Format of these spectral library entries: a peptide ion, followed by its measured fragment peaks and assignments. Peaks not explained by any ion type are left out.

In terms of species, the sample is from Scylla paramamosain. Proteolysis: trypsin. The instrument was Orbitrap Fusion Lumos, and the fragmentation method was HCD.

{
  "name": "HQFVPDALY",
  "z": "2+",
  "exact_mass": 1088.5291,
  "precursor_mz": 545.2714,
  "peak_list": {"101.071": [57, "Imm-Q"], "110.071": [1000, "Imm-H"], "120.081": [694, "Imm-F"], "136.076": [564, "Imm-Y"], "182.081": [467, "y1"], "213.087": [208, "internal PD"], "249.098": [159, "b2-NH3"], "266.125": [459, "b2"], "276.135": [70, "internal QF"], "284.124": [179, "internal PDA"], "295.165": [57, "y2"], "375.201": [111, "internal QFV"], "395.183": [164, "b3-H2O"], "413.193": [308, "b3"], "484.266": [118, "a4"], "512.261": [450, "b4"], "724.339": [151, "b6"], "767.381": [59, "a7"], "795.378": [89, "b7"]}
}
Confidence: 99%

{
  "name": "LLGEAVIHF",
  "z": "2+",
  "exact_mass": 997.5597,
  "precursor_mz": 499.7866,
  "peak_list": {"102.055": [28, "Imm-E"], "110.071": [549, "Imm-H"], "120.081": [233, "Imm-F"], "143.118": [61, "internal LG-CO"], "159.076": [45, "internal GE-CO"], "166.086": [81, "y1"], "171.113": [72, "internal LG"], "187.071": [113, "internal GE"], "199.180": [866, "a2"], "201.087": [33, "internal EA"], "223.155": [75, "internal IH-CO"], "227.175": [135, "b2"], "251.150": [233, "internal IH"], "258.108": [451, "internal GEA"], "284.197": [43, "b3"], "285.134": [175, "y2-H2O"], "300.155": [88, "internal LGE"], "303.145": [1000, "y2"], "357.177": [261, "internal GEAV"], "371.192": [92, "internal LGEA"], "416.229": [145, "y3"], "421.256": [29, "internal AVIH"], "515.296": [26, "y4"], "586.334": [61, "y5"], "772.398": [133, "y7"], "885.481": [31, "y8"]}
}
Confidence: 99%